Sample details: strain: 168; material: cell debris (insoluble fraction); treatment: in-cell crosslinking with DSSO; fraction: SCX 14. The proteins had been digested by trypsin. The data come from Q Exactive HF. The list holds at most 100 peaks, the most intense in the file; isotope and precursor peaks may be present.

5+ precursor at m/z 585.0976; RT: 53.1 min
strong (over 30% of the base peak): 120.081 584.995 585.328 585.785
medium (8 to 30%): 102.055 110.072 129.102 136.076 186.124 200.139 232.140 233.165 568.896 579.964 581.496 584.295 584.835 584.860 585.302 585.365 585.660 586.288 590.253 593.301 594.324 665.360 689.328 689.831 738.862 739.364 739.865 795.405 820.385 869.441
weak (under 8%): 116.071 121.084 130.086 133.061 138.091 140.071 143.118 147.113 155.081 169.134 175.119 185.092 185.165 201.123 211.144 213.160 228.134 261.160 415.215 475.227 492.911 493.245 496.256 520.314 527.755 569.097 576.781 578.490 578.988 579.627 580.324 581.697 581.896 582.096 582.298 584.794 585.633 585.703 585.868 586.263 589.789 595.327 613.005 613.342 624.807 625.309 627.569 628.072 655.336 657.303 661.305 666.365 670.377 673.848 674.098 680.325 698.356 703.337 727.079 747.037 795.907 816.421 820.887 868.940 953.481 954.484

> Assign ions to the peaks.
102.055 is a1 | 110.072 is Imm-H | 120.081 is Imm-F | 121.084 is Imm-F M+1 | 175.119 is y1 | 185.165 is int IV-28 | 186.124 is int GK | 200.139 is int NI-28 | 213.160 is int IV | 228.134 is int NI | 232.140 is y2 | 233.165 is int IF-28 | 261.160 is int IF | 475.227 is y4 | 492.911 is y13(3+) | 493.245 is y13(3+) M+1 | 527.755 is b10-18(2+) | 579.627 is y15(3+) | 579.964 is y15(3+) M+1 | 581.496 is p-18(5+) | 581.697 is p-17(5+) | 581.896 is p-17(5+) M+1 | 582.096 is p-17(5+) M+2 | 582.298 is p-17(5+) M+3 | 590.253 is y5 | 593.301 is b11(2+) | 594.324 is b6-18 | 595.327 is b6-18 M+1 | 624.807 is y11(2+) | 625.309 is y11(2+) M+1 | 655.336 is y17(3+) | 657.303 is int PVAM[+15.9949]QN | 665.360 is b7-18 | 666.365 is b7-18 M+1 | 680.325 is y12-18(2+) | 689.328 is y12(2+) | 689.831 is y12(2+) M+1 | 703.337 is y6 | 738.862 is y13(2+) | 739.364 is y13(2+) M+1 | 739.865 is y13(2+) M+2 | 747.037 is y19(3+) | 795.405 is y14(2+) | 795.907 is y14(2+) M+1 | 816.421 is y7 | 868.940 is y15(2+) | 953.481 is y8 | 954.484 is y8 M+1

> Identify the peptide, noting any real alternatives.
ETGKPVAM[+15.9949]QNIFIVEASHHIIDQDGR (prob. 99%)

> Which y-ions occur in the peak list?
y1, y2, y4, y5, y6, y7, y8, y11, y12, y13, y14, y15, y17 and y19.